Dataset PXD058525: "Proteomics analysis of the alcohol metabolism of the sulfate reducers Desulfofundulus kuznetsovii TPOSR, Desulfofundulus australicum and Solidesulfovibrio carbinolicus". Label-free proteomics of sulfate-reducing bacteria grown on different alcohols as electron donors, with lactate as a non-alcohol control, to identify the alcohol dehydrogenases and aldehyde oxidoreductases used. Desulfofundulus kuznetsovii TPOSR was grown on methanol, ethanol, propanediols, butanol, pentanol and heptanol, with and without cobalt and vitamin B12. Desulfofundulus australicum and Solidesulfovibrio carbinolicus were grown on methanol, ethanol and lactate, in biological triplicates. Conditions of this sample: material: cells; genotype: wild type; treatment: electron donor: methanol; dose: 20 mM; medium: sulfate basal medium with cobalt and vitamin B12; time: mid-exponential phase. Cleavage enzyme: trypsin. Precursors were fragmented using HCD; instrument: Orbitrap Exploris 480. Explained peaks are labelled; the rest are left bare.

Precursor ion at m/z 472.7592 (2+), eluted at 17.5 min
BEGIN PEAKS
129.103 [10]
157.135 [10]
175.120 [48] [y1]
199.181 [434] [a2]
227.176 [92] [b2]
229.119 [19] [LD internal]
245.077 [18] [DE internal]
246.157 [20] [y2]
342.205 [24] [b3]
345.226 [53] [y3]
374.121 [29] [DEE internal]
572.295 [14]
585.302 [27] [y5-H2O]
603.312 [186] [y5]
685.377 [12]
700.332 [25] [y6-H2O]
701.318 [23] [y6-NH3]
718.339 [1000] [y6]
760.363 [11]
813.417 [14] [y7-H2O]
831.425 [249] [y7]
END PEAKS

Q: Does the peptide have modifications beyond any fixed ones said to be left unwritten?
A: No, none to report.

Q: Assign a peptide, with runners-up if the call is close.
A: LLDEEVAR
Estimated probability: 99%